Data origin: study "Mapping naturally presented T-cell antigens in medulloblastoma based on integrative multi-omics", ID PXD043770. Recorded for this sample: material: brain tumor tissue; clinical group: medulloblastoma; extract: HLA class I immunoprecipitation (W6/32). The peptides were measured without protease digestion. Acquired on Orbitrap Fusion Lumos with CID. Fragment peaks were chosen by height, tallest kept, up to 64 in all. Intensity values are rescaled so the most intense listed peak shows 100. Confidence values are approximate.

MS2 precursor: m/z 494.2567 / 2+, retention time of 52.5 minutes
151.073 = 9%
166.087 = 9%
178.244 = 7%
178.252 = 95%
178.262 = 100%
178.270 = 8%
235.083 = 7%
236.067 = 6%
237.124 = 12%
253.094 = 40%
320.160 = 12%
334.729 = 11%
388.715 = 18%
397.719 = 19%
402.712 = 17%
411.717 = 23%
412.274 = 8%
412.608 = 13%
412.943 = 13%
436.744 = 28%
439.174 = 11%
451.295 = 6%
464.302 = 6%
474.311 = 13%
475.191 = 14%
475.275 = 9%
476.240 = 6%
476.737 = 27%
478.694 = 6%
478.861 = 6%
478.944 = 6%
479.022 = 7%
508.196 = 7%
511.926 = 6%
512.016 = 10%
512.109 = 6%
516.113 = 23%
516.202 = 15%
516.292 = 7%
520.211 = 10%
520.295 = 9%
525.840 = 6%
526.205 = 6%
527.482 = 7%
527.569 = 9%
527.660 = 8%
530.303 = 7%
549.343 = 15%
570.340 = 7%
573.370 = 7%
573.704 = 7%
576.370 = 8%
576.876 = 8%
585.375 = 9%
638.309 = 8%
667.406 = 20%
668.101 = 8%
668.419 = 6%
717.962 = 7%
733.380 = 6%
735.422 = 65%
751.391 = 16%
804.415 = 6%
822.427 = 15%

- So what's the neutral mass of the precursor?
  Computed: 986.499 Da. Method: (m/z − 1.00728) × 2.

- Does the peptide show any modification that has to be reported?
  No modifications to list.

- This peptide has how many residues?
  It has 8 residues.

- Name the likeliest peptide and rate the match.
  DHWKALAF [0.99]

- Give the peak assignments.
  y(1) 166.087; y(2) 237.124; y(5) 549.343; y(6) 735.422; y(7)++ 436.744; b(2) 253.094; b(3) 439.174; b(5) 638.309; b(6) 751.391; b(7) 822.427; b(7)++ 411.717; b(2)-H2O 235.083; b(6)-H2O 733.380; b(7)-H2O 804.415; b(7)-H2O++ 402.712

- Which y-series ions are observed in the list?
  y1, y2, y5, y6 and y7.